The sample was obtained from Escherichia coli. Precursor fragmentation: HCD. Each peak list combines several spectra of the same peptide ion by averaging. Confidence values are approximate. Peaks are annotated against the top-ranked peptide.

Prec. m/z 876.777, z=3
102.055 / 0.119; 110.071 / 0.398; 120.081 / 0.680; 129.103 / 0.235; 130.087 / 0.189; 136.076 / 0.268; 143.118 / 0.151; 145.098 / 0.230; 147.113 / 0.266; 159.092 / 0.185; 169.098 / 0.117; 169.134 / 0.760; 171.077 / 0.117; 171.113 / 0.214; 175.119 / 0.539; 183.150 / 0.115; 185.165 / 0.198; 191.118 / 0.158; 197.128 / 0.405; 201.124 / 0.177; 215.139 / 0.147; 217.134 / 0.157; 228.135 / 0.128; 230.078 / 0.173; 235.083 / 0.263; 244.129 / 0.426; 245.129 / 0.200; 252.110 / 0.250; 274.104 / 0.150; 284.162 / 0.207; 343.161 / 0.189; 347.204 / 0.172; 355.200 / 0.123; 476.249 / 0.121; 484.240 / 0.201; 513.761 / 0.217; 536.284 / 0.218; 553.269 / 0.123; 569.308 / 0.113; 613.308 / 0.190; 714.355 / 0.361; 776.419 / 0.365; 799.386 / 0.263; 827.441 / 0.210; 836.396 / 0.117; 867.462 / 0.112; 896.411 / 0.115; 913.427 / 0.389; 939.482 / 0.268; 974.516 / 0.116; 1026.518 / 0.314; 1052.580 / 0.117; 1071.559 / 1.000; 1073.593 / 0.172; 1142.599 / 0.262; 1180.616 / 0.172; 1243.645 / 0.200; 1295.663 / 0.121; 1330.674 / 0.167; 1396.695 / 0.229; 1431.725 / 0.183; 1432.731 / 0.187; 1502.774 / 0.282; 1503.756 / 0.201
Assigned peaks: 1071.559: y9, 169.134: a2, 120.081: immonium F, 175.119: y1, 197.128: b2, 110.071: immonium H, 714.355: y6, 1502.774: y14, 799.386: b8, 1142.599: y10, 536.284: y9 2+, 171.113: int(VA), 827.441: y7, 284.162: b3, 484.240: b5, 1503.756: y14 M+1, 245.129: int(PF), 1243.645: y11, 613.308: y5, 1432.731: y13 M+1, 1431.725: y13, 201.124: int(SL), 347.204: y3, 1330.674: y12, 217.134: int(PF-CO), 143.118: int(VA-CO), 215.139: int(IT), 355.200: b4, 553.269: b6-H2O, 476.249: y4, 102.055: immonium E, 169.098: int(AP), 974.516: y8, 896.411: b9-H2O
Top hit: PVSAESLDN(deam)LVATSTAPFITHETAR
Reliability: very high
Other candidates: none found
Calculated mass: 2627.3079 Da; Bonds covered: 18 of 24; Source protein: Putative membrane protein IgaA homolog (yrfF, P45800); Stretches of unproven order: P1-V2, S6-D8, N9-V11, T23-A24